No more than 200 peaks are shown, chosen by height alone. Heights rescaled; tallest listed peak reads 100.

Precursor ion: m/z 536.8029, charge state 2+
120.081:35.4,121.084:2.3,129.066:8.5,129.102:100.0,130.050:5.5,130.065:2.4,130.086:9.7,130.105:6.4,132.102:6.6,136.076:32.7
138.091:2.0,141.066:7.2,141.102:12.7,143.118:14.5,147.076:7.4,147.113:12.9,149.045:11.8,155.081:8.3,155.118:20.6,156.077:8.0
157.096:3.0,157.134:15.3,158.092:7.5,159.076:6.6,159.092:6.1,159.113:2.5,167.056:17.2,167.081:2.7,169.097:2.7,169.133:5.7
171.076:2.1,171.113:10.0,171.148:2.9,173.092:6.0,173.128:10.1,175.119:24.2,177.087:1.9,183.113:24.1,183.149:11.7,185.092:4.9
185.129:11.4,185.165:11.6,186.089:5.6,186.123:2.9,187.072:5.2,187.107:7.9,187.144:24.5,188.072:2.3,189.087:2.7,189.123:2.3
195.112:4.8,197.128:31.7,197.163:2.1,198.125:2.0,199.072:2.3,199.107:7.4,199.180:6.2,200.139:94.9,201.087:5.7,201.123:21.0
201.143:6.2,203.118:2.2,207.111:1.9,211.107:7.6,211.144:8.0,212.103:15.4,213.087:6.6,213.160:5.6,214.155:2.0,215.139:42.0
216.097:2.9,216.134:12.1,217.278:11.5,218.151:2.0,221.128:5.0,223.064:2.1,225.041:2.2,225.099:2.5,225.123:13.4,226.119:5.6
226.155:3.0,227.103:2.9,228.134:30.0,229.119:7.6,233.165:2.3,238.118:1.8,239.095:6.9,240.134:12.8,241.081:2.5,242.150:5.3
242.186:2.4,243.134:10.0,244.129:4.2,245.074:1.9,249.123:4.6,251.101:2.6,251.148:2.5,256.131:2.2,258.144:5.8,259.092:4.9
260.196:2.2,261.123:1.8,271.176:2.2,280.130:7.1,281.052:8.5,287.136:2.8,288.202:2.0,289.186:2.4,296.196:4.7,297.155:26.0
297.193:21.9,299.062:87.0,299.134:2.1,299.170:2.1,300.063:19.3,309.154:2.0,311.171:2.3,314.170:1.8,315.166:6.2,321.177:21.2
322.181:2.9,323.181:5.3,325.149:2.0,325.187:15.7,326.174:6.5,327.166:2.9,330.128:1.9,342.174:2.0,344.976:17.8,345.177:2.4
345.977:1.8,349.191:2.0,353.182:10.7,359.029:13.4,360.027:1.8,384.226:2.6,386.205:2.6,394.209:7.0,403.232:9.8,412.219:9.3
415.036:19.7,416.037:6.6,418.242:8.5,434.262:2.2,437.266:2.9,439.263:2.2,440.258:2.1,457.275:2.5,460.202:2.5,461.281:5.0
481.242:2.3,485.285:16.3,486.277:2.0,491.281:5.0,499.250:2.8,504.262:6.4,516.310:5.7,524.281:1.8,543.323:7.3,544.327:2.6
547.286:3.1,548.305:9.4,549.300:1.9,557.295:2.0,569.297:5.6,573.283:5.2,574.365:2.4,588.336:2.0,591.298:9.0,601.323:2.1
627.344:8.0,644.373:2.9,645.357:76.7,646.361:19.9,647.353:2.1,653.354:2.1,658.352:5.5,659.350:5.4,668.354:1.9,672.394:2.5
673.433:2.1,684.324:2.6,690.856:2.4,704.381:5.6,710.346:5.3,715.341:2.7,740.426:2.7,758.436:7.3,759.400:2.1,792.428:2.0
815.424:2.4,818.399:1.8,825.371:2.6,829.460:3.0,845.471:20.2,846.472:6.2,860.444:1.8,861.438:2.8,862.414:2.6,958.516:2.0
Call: NISLPGGISSK
Conf.: 99%
Molecular formula: C46H81N13O16; Monoisotopic mass: 1071.5924 Da; Precursor error: -1.1 ppm; Matched intensity: 33%; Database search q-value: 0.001; Precursor neutral mass: 1071.591 Da
Explained peaks:
129.102	y1-H2O
130.086	y1-NH3
147.113	y1
200.139	a2
201.143	a2 13C
211.107	b2-NH3
212.103	int. PGG
216.134	y2-H2O
228.134	b2
240.134	int. GIS-H2O
258.144	int. GIS
297.155	b3-H2O
315.166	b3
321.177	y3
322.181	y3 13C
323.181	y7 2+
325.187	int. LPGG
345.177	int. GISS
412.219	int. PGGIS
434.262	y4
491.281	y5
499.250	int. PGGISS
548.305	y6
627.344	y7-H2O
645.357	y7
646.361	y7 13C
740.426	y8-H2O
758.436	y8
845.471	y9
846.472	y9 13C

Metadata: Proteins were cut into peptides with trypsin. Measured on Q Exactive.